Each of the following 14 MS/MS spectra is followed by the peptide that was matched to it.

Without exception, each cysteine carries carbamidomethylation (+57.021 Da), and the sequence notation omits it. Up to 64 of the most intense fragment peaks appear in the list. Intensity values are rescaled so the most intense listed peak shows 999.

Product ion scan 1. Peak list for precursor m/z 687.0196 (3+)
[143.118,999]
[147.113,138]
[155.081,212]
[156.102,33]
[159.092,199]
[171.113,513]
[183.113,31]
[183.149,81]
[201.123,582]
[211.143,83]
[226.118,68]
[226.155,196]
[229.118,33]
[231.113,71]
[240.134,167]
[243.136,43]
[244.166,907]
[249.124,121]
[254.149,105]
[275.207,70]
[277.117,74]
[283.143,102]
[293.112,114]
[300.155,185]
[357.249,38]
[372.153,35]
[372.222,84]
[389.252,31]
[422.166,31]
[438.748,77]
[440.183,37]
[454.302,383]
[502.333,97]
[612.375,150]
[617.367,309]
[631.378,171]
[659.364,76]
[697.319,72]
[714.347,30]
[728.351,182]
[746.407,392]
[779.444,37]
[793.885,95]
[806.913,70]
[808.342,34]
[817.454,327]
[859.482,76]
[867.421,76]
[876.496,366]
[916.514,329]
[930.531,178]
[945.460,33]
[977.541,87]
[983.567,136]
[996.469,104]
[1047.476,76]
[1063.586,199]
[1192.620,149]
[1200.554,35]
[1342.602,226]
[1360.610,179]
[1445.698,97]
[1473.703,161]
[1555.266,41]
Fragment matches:
147.113: y1 +K
244.166: y2 +P
357.249: y3 +L
454.302: y4 +P
617.367: y5 +Y
746.407: y6 +E
859.482: y7 +I
916.514: y8 +G
1063.586: y9 +F
1192.620: y10 +E
806.913: y13++ +YEK
171.113: b2 +GL
300.155: b3 +E
867.421: b7
996.469: b8 +E
1200.554: b10 +FG
226.155: y2-H2O
143.118: a2
183.149: internal PL-CO
211.143: internal PL
243.136: internal LE
249.124: internal EF-CO
277.117: internal EF
293.112: internal YE
440.183: internal EFY
Leading candidate: GLEFYEKEFGIEYPLPK
Assignment confidence: high, 99%
Modified residues: none
Elemental formula: C100H143N19O28
Matched intensity: 54%
Cleavages seen: 13 of 16

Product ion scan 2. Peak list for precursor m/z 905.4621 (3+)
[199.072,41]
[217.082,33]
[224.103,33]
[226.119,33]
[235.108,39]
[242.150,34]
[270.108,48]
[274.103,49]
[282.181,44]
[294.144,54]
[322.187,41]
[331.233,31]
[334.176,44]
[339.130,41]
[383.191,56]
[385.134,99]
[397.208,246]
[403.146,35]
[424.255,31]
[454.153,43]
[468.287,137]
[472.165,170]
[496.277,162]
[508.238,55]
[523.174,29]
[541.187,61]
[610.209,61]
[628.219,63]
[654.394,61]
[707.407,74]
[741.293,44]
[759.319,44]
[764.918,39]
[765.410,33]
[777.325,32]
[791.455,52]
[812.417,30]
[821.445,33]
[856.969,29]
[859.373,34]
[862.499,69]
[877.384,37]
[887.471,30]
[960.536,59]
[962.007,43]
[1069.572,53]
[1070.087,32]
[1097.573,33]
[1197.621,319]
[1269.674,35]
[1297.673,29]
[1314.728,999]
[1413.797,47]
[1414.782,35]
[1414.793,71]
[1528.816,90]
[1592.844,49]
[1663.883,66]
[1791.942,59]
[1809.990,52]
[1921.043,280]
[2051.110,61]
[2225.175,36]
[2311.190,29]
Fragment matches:
331.233: y3 +LAK
468.287: y4 +H
654.394: y6 +SV
791.455: y7 +H
862.499: y8 +A
1314.728: y12
1413.797: y13 +V
707.407: y13++
1528.816: y14 +D
764.918: y14++
821.445: y15++ +I
856.969: y16++ +A
1809.990: y17 +P
2051.110: y19 +LQ
1069.572: y20++ +S
2225.175: y21 +S
217.082: b2 +ES
403.146: b4 +AD
777.325: b8
1921.043: y18-NH3
960.536: y18-H2O++
199.072: b2-H2O
270.108: b3-H2O
385.134: b4-H2O
472.165: b5-H2O
759.319: b8-H2O
226.119: internal QP
242.150: internal LQ
274.103: internal SAD
282.181: internal PAI
322.187: internal HLA
397.208: internal PAID
496.277: internal PAIDV
1414.793: y13 iso1
Leading candidate: ESADSSSLQPAIDVPQQVAHSVHLAK
Assignment confidence: high, 99%
Modified residues: none
Elemental formula: C116H188N34O41
Matched intensity: 69%
Cleavages seen: 17 of 25

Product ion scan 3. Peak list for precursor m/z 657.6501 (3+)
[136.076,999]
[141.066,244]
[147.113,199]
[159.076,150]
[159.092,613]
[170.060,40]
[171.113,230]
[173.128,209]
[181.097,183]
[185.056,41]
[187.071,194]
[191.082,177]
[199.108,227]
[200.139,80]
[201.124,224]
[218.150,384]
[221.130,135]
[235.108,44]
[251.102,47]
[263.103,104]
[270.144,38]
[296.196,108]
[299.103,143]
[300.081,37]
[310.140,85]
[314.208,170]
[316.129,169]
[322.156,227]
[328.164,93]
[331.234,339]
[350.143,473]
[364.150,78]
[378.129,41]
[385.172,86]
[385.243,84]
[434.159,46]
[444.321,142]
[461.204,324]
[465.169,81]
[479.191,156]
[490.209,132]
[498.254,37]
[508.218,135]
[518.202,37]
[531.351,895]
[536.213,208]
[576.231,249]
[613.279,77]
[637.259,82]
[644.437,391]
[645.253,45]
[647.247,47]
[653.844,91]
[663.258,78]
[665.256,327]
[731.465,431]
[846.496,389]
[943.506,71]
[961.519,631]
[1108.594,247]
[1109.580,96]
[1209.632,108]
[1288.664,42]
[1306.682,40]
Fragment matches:
147.113: y1 +K
218.150: y2 +A
331.234: y3 +L
444.321: y4 +L
531.351: y5 +S
644.437: y6 +I
731.465: y7 +S
846.496: y8 +D
961.519: y9 +D
1108.594: y10 +F
1209.632: y11 +T
1306.682: y12 +P
653.844: y12++
187.071: b2 +AD
536.213: b4 +YW
665.256: b5 +E
200.139: y2-H2O
201.124: y2-NH3
314.208: y3-NH3
943.506: y9-H2O
1288.664: y12-H2O
518.202: b4-H2O
647.247: b5-H2O
159.076: a2
508.218: a4
637.259: a5
171.113: internal PT-CO
181.097: internal PT-H2O
199.108: internal PT
235.108: internal FD-CO
263.103: internal FD
316.129: internal WE
364.150: internal TFD
378.129: internal FDD
385.243: internal SLLA
461.204: internal PTFD
479.191: internal YWE
576.231: internal PTFDD
663.258: internal PTFDDS
136.076: Y immonium
159.092: W immonium
Leading candidate: ADYWEPTFDDSISLLAK
Assignment confidence: high, 99%
Modified residues: none
Elemental formula: C91H131N19O30
Matched intensity: 78%
Cleavages seen: 14 of 16
Source protein: Citrate synthase (BJF96_g6289, A0A2J8DUW6)

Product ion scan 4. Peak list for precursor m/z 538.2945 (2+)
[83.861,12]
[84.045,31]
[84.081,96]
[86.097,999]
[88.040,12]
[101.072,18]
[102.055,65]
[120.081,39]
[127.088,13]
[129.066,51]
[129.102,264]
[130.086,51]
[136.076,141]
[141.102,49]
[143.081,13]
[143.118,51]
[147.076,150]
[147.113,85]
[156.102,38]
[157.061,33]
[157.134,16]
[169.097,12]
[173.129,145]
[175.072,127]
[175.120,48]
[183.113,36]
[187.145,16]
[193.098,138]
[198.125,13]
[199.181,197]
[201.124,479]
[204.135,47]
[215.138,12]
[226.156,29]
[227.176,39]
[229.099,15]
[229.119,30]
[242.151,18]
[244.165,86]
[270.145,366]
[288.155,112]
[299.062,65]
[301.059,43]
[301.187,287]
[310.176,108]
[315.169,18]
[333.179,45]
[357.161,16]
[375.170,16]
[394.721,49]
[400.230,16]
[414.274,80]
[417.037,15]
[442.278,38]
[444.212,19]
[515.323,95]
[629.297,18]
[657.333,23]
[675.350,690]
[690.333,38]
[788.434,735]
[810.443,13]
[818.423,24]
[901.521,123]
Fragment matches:
147.113: y1 +K
244.165: y2 +P
301.187: y3 +G
414.274: y4 +I
515.323: y5 +T
675.350: y6 +C
788.434: y7 +I
394.721: y7++
901.521: y8 +I
175.072: b2 +SS
288.155: b3 +I
129.102: y1-H2O
130.086: y1-NH3
226.156: y2-H2O
657.333: y6-H2O
157.061: b2-H2O
270.145: b3-H2O
147.076: a2
173.129: internal SI-CO
183.113: internal SI-H2O
187.145: internal TI-CO
199.181: internal II-CO
201.124: internal SI
215.138: internal TI
227.176: internal II
357.161: internal ICT-H2O
375.170: internal ICT
84.081: K-NH3 immonium
86.097: L/I immonium
Leading candidate: SSIICTIGPK
Assignment confidence: high, 99%
Modified residues: only the fixed ones
Elemental formula: C46H82N12O15S
Matched intensity: 80%
Cleavages seen: 8 of 9
Source protein: Pyruvate kinase (BJF96_g1219, A0A2J8CF38)

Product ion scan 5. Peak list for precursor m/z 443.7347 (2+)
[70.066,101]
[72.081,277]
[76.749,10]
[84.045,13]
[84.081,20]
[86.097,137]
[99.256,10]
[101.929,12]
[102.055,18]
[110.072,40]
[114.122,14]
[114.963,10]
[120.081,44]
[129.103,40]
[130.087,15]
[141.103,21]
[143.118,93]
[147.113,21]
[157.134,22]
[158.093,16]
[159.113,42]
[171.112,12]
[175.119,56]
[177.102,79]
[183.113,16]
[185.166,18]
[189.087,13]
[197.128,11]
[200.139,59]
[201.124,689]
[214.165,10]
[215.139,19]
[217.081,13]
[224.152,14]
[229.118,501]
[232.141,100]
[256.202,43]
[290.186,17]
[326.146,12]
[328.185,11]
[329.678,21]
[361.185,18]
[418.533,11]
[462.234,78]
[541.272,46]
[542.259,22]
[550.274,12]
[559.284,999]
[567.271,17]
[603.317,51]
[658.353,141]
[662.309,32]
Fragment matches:
175.119: y1 +R
232.141: y2 +G
361.185: y3 +E
462.234: y4 +T
559.284: y5 +P
658.353: y6 +V
329.678: y6++
229.118: b2 +DI
328.185: b3 +V
158.093: y1-NH3
541.272: y5-H2O
542.259: y5-NH3
201.124: a2
197.128: internal VP
70.066: P immonium
72.081: V immonium
84.045: E-H2O immonium
86.097: L/I immonium
102.055: E immonium
Leading candidate: DIVPTEGR
Assignment confidence: high, 99%
Modified residues: none
Elemental formula: C37H63N11O14
Matched intensity: 79%
Cleavages seen: 6 of 7

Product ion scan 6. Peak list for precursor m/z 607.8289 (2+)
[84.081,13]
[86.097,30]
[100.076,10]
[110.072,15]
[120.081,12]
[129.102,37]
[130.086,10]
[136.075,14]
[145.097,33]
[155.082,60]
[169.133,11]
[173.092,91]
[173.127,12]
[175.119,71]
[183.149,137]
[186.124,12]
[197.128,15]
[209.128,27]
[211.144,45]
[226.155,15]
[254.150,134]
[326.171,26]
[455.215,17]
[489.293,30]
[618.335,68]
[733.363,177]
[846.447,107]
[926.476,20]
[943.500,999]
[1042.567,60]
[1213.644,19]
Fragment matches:
175.119: y1 +R
489.293: y3 +WK
618.335: y4 +E
733.363: y5 +D
846.447: y6 +I
943.500: y7 +P
1042.567: y8 +V
173.092: b2 +AT
926.476: y7-NH3
155.082: b2-H2O
254.150: b3-H2O
145.097: a2
169.133: internal VP-CO
183.149: internal PI-CO
197.128: internal VP
211.144: internal PI
326.171: internal PID
455.215: internal PIDE
84.081: K-NH3 immonium
86.097: L/I immonium
Leading candidate: ATVPIDEWKR
Assignment confidence: high, 99%
Modified residues: none
Elemental formula: C55H87N15O16
Matched intensity: 92%
Cleavages seen: 7 of 9
Source protein: Elongation factor 1-gamma (BJF96_g5925, A0A2J8CL00)

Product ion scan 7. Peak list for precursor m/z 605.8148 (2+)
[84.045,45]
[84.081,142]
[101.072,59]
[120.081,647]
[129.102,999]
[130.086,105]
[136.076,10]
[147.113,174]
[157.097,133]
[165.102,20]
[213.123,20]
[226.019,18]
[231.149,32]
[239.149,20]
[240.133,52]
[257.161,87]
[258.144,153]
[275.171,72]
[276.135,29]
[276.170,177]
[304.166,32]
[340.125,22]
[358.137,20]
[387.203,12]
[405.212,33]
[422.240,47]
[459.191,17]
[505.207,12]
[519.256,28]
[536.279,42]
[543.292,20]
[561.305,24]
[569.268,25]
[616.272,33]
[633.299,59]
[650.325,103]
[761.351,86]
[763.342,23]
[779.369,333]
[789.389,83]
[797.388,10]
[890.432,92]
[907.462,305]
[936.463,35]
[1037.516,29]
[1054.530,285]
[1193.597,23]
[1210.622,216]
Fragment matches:
147.113: y1 +K
275.171: y2 +Q
422.240: y3 +F
536.279: y4 +N
650.325: y5 +N
779.369: y6 +E
907.462: y7 +K
1054.530: y8 +F
157.097: b2 +GV
304.166: b3 +F
561.305: b5 +KE
789.389: b7 +NN
936.463: b8 +F
130.086: y1-NH3
257.161: y2-H2O
258.144: y2-NH3
405.212: y3-NH3
519.256: y4-NH3
633.299: y5-NH3
761.351: y6-H2O
890.432: y7-NH3
543.292: b5-H2O
129.102: a2
276.170: a3
1210.622: parent
276.135: internal FQ
340.125: internal ENN-H2O
358.137: internal ENN
505.207: internal ENNF
84.045: E-H2O immonium
84.081: K-NH3 immonium
101.072: Q immonium
120.081: F immonium
Leading candidate: GVFKENNFQK
Assignment confidence: high, 99%
Modified residues: none
Elemental formula: C55H83N15O16
Matched intensity: 93%
Cleavages seen: 8 of 9

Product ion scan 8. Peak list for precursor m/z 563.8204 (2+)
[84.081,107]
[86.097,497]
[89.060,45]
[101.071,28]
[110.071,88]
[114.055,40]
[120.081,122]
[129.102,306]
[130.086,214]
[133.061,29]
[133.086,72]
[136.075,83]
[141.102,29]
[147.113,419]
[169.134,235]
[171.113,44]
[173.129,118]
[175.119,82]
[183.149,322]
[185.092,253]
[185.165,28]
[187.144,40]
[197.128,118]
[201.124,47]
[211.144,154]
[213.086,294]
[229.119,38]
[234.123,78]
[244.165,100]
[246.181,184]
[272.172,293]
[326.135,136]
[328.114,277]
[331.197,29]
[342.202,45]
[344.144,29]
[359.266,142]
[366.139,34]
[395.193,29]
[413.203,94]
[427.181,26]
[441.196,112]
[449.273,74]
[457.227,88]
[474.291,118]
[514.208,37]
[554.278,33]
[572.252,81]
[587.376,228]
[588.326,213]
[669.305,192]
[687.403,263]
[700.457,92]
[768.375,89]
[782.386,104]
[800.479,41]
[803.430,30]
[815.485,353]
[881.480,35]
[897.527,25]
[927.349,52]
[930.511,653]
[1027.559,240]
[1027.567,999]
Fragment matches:
147.113: y1 +K
246.181: y2 +V
359.266: y3 +I
474.291: y4 +D
587.376: y5 +I
700.457: y6 +I
815.485: y7 +D
930.511: y8 +D
1027.567: y9 +P
197.128: b2 +VP
427.181: b4 +DD
768.375: b7 +IID
129.102: y1-H2O
130.086: y1-NH3
169.134: a2
185.092: internal PD-CO
201.124: internal DI-CO
213.086: internal PD
229.119: internal DI
328.114: internal PDD
342.202: internal DII
344.144: internal DDI
441.196: internal PDDI
457.227: internal DDII
554.278: internal PDDII
669.305: internal PDDIID
84.081: K-NH3 immonium
86.097: L/I immonium
Leading candidate: VPDDIIDIVK
Assignment confidence: high, 99%
Modified residues: none
Elemental formula: C51H87N11O17
Matched intensity: 65%
Cleavages seen: 9 of 9
Source protein: LSM complex subunit LSM4 (LSM4, A0A2J8F136)

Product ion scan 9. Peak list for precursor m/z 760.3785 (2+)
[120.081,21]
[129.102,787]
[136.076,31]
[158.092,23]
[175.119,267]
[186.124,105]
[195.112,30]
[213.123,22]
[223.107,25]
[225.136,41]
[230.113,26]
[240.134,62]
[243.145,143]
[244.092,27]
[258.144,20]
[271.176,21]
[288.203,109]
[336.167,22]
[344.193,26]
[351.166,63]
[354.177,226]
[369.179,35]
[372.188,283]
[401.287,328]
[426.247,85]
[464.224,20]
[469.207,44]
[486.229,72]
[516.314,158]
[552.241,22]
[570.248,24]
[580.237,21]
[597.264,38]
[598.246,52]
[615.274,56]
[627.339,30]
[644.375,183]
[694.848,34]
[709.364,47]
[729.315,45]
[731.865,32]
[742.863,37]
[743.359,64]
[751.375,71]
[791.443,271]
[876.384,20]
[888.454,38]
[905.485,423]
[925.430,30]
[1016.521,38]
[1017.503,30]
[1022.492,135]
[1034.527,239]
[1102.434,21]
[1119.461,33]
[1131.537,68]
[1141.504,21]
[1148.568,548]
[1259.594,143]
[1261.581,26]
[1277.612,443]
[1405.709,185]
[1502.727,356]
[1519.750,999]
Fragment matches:
175.119: y1 +R
288.203: y2 +L
401.287: y3 +L
516.314: y4 +D
644.375: y5 +Q
791.443: y6 +F
905.485: y7 +N
1034.527: y8 +E
1148.568: y9 +N
1277.612: y10 +E
1405.709: y11 +K
731.865: y12++ +G
243.145: b3 +GGK
372.188: b4 +E
486.229: b5 +N
615.274: b6 +E
729.315: b7 +N
876.384: b8 +F
1119.461: b10 +QD
158.092: y1-NH3
271.176: y2-NH3
888.454: y7-NH3
1016.521: y8-H2O
1017.503: y8-NH3
1131.537: y9-NH3
1259.594: y10-H2O
694.848: y11-NH3++
225.136: b3-H2O
354.177: b4-H2O
469.207: b5-NH3
597.264: b6-H2O
598.246: b6-NH3
1102.434: b10-NH3
344.193: a4
751.375: parent-H2O++
1519.750: parent
186.124: internal GK
240.134: internal KE-H2O
244.092: internal EN
258.144: internal KE
120.081: F immonium
Leading candidate: GGKENENFQDLLR
Assignment confidence: high, 99%
Modified residues: none
Elemental formula: C64H102N20O23
Matched intensity: 75%
Cleavages seen: 12 of 12
Source protein: Citrate synthase (BJF96_g6289, A0A2J8DUW6)

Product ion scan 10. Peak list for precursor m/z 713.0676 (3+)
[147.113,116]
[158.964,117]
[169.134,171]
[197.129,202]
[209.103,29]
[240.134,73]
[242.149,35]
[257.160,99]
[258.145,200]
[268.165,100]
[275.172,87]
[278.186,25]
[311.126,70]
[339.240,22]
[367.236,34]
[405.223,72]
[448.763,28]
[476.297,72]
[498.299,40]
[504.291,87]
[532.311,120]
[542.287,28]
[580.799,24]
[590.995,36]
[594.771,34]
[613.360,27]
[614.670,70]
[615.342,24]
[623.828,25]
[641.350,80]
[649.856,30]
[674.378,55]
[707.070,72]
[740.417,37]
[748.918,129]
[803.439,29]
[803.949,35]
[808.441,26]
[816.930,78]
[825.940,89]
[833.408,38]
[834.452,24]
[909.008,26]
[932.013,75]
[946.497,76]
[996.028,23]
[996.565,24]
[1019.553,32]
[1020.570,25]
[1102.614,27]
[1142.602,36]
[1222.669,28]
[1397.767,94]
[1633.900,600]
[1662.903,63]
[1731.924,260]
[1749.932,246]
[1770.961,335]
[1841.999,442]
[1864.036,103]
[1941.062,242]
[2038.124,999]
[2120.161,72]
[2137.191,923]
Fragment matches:
147.113: y1 +K
275.172: y2 +Q
532.311: y5 +GSL
833.408: y8 +GED
946.497: y9 +L
1142.602: y11 +PV
649.856: y12++ +R
1397.767: y13 +V
748.918: y14++ +V
1633.900: y15 +H
1770.961: y16 +H
1841.999: y17 +A
614.670: y17+++
1941.062: y18 +V
2038.124: y19 +P
1019.553: y19++
197.129: b2 +VP
367.236: b4 +VA
504.291: b5 +H
641.350: b6 +H
740.417: b7 +V
498.299: b9++ +VR
803.439: b15++
1662.903: b16 +G
1749.932: b17 +S
932.013: b18++ +L
996.028: b19++ +Q
257.160: y2-H2O
258.145: y2-NH3
808.441: y15-H2O++
278.186: b3-H2O
1731.924: b17-H2O
169.134: a2
339.240: a4
476.297: a5
613.360: a6
707.070: parent-H2O+++
2137.191: parent
209.103: internal AH
242.149: internal LQ
268.165: internal PVA
405.223: internal PVAH
Leading candidate: VPVAHHVVRPVLGEDGSLQK
Assignment confidence: high, 99%
Modified residues: none
Elemental formula: C95H157N29O27
Matched intensity: 86%
Cleavages seen: 16 of 19

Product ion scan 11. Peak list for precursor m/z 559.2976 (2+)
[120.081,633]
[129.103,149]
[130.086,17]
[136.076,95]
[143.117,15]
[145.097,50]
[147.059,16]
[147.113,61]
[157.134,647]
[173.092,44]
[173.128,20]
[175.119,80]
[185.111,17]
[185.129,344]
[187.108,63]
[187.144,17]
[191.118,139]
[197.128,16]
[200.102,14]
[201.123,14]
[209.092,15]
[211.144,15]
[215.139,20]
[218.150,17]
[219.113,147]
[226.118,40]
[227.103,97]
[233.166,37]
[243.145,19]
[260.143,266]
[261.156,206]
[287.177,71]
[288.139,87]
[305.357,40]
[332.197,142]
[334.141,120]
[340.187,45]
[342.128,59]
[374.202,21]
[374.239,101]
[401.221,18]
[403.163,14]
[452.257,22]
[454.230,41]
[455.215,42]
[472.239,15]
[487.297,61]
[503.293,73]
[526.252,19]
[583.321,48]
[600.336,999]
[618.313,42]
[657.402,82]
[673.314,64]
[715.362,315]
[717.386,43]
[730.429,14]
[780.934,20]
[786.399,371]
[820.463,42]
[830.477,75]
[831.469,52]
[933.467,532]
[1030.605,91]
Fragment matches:
147.113: y1 +K
261.156: y2 +N
374.239: y3 +I
600.336: y5 +PE
715.362: y6 +D
786.399: y7 +A
933.467: y8 +F
185.129: b2 +AL
332.197: b3 +F
129.103: y1-H2O
130.086: y1-NH3
243.145: y2-H2O
157.134: a2
191.118: internal FA-CO
209.092: internal PE-H2O
219.113: internal FA
227.103: internal PE
334.141: internal FAD
340.187: internal PEI
342.128: internal DPE
454.230: internal PEIN
455.215: internal DPEI
120.081: F immonium
Leading candidate: ALFADPEINK
Assignment confidence: high, 99%
Modified residues: none
Elemental formula: C51H80N12O16
Matched intensity: 74%
Cleavages seen: 7 of 9

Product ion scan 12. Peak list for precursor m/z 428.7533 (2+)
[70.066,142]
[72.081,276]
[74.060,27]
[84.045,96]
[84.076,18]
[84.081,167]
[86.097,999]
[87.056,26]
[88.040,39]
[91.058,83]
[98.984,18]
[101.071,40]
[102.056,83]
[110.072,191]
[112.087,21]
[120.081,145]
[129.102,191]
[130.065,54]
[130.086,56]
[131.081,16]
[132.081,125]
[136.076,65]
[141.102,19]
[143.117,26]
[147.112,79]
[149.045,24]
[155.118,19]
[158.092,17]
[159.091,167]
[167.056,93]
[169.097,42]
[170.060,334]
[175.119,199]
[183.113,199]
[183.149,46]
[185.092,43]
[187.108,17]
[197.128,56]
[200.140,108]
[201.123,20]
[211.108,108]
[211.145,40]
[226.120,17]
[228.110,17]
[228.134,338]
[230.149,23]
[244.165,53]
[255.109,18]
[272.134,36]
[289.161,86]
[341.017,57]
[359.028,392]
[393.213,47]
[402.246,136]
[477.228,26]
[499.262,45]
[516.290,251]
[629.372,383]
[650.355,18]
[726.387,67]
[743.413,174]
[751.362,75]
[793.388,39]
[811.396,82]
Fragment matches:
175.119: y1 +R
289.161: y2 +N
402.246: y3 +L
516.290: y4 +N
629.372: y5 +L
743.413: y6 +N
228.134: b2 +LN
158.092: y1-NH3
272.134: y2-NH3
499.262: y4-NH3
726.387: y6-NH3
211.108: b2-NH3
200.140: a2
86.097: L/I immonium
87.056: N immonium
112.087: R-NH3 immonium
Leading candidate: LNLNLNR
Assignment confidence: high, 99%
Modified residues: none
Elemental formula: C36H65N13O11
Matched intensity: 43%
Cleavages seen: 6 of 6

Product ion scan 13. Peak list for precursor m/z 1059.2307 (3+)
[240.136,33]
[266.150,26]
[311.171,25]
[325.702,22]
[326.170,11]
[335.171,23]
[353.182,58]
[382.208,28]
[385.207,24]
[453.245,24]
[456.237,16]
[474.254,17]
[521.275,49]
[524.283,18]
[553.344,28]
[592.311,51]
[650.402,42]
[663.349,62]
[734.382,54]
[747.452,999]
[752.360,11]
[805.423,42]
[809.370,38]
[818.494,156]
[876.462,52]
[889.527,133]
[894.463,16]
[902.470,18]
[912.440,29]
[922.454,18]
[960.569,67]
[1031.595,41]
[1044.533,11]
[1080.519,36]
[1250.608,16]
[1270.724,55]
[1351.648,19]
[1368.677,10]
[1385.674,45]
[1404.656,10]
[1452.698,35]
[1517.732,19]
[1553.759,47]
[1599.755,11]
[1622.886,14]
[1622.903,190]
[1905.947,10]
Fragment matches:
553.344: y5
650.402: y6 +P
325.702: y6++
747.452: y7 +P
818.494: y8 +A
889.527: y9 +A
960.569: y10 +A
1031.595: y11 +A
1270.724: y14 +PAA
1622.903: y18
474.254: b5
1385.674: b14
1553.759: b16 +PA
1905.947: b20
1044.533: y23-H2O++
385.207: b4-H2O
456.237: b5-H2O
240.136: internal APA
266.150: internal PAP
311.171: internal PAAA
326.170: internal PDL
353.182: internal PPAS
382.208: internal PAAAA
453.245: internal PAAAAA
521.275: internal PAPPAS
Leading candidate: STTIAPDLLTGEDAPAPPASPAAAAAAPPPPALR
Assignment confidence: fairly high, 90%
Modified residues: none
Elemental formula: C141H227N37O46
Matched intensity: 78%
Cleavages seen: 11 of 33

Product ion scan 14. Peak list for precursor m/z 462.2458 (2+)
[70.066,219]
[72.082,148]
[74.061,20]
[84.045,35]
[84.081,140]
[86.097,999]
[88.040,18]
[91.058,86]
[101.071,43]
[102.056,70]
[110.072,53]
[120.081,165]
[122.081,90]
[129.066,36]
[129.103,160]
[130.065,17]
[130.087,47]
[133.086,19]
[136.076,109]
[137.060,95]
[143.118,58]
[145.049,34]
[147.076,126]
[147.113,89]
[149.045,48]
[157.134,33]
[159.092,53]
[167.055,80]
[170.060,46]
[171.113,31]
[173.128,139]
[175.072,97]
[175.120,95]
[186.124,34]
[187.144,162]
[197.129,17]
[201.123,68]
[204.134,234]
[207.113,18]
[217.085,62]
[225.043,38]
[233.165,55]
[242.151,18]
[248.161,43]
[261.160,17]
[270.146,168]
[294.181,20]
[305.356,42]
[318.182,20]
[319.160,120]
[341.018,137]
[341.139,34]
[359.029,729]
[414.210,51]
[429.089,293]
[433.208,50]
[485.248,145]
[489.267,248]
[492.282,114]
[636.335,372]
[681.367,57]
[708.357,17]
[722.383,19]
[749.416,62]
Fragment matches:
147.113: y1 +K
204.134: y2 +G
319.160: y3 +D
489.267: y5 +GI
636.335: y6 +F
749.416: y7 +I
175.072: b2 +SS
129.103: y1-H2O
130.087: y1-NH3
186.124: y2-H2O
270.146: b3-H2O
147.076: a2
318.182: internal IFG
433.208: internal FGID
84.081: K-NH3 immonium
86.097: L/I immonium
88.040: D immonium
120.081: F immonium
Leading candidate: SSIFGIDGK
Assignment confidence: high, 99%
Modified residues: none
Elemental formula: C41H66N10O14
Matched intensity: 45%
Cleavages seen: 6 of 8

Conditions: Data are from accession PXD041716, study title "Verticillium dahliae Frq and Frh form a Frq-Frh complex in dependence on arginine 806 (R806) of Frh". Taxon: Verticillium dahliae JR2. Proteolytic enzyme: trypsin. What were the spectra measured on? Q Exactive HF. Peaks come from MaxQuant's processed lists, in which most multiply charged fragments are given as 1+.